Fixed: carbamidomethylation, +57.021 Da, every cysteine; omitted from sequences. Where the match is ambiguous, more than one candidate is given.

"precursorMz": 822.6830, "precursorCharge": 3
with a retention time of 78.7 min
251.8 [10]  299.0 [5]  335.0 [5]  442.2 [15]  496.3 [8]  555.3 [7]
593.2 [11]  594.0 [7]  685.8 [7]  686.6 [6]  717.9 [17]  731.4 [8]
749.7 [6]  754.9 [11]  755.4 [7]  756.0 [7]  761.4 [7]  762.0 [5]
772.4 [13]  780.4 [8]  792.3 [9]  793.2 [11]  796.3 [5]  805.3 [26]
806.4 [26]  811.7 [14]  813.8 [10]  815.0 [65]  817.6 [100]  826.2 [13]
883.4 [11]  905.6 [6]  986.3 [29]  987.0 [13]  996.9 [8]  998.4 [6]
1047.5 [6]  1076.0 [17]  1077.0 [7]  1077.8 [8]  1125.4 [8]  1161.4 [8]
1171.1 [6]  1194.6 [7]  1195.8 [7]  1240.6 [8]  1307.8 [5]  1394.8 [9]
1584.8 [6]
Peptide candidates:
  WECETVYKGEGEDSKGDFMAK, 99%
Modifications: only the fixed ones | Molecular formula: C106H156N26O38S2 | Calculated mass: 2465.0515 Da | Precursor mass error: -9.9 ppm | Intensity explained: 32% | Bond coverage: 8 of 20 | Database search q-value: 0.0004 | From protein: sulfate adenylyltransferase (dsmv_0589, S7UPF0) | Position in protein: 127-147 | Measured neutral mass: 2465.027 Da
Fragment assignments:
986.3  b17++
805.3  b6+
717.9  y19+++
1076.0  y19++
442.2  y8++
987.0  y18-H2O++
883.4  y8+
593.2  y5-H2O+ or y11++
754.9  y20-H2O+++
792.3  b13++
496.3  y4+
555.3  y10-H2O++
685.8  y13++
749.7  y14++
998.4  y9+
796.3  y7+

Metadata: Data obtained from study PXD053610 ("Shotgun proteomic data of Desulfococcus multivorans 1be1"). Sample source (organism): Desulfococcus multivorans DSM 2059. Digestion of the proteins employed trypsin. MS used: Bruker Daltonics amaZon series. MS2 resolution: low (0.5 m/z tolerance).